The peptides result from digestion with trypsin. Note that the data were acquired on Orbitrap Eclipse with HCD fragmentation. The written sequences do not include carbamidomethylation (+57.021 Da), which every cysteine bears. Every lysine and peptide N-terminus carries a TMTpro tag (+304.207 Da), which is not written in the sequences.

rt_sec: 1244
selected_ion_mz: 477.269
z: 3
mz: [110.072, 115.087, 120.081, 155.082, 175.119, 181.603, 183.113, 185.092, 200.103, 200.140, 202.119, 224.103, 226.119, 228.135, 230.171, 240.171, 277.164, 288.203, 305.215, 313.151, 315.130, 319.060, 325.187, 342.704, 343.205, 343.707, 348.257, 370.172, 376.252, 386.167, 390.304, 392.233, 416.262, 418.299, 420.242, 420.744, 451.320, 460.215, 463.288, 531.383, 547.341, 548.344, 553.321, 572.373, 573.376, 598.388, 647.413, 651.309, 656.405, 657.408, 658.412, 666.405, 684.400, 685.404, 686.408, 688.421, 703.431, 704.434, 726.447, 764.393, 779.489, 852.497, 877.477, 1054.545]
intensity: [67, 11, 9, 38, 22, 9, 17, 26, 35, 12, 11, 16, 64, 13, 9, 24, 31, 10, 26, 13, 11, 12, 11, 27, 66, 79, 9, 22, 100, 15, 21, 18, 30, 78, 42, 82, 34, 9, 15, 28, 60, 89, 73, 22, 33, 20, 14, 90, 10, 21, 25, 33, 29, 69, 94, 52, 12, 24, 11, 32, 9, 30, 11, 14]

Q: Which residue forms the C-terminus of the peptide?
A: R = arginine.

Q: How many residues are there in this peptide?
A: The peptide is 9 residues long.

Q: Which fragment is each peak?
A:
- 175.119: y(1) +R
- 288.203: y(2) +L
- 416.262: y(3) +Q
- 553.321: y(4) +H
- 277.164: y(4)++
- 666.405: y(5) +L
- 779.489: y(6) +L
- 1054.545: y(8) +CD
- 376.252: b(1) +A
- 651.309: b(3) +CD
- 764.393: b(4) +L
- 877.477: b(5) +L
- 348.257: a(1)
- 110.072: imm. H
- 305.215: tag ion

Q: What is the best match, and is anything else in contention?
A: ACDLLHQLR (99%)

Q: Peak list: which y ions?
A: y1, y2, y3, y4, y5, y6 and y8.